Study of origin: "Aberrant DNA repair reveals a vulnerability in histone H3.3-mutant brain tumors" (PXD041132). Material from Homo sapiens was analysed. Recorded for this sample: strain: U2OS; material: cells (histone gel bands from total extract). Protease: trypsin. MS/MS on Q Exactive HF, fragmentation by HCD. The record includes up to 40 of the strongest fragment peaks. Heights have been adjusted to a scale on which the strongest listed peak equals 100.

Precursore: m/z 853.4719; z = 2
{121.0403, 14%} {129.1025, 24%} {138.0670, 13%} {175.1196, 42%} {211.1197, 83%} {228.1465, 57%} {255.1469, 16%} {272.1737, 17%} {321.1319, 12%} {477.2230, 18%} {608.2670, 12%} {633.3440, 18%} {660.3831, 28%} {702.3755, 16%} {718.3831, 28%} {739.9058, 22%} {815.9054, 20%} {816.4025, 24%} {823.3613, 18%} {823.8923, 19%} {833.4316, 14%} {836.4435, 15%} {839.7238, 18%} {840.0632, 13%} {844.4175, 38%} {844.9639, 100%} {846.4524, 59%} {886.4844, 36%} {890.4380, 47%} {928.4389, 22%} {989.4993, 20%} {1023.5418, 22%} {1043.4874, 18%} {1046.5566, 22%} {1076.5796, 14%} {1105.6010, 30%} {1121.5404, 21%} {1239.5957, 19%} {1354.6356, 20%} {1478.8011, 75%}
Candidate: ARPVMKHPEQIFPR
Certainty: 90%
Could also be: none found
PTMs: none
Elemental formula: C77H124N24O18S
Theoretical neutral mass: 1704.9246 Da
Explained intensity: 46%
Protein match: Small ribosomal subunit protein uS9m (MRPS9, P82933)
Protein's organism: Homo sapiens
Observed mass: 1704.929 Da
Peak assignments:
y1: 175.1196
y2: 272.1737
y5: 660.3831
y7: 886.4844
y8: 1023.5418
y12: 1478.8011
y12^2: 739.9058
b2: 228.1465
b9: 1046.5566
y2-NH3: 255.1469
b2-NH3: 211.1197
prec-NH3^2: 844.9639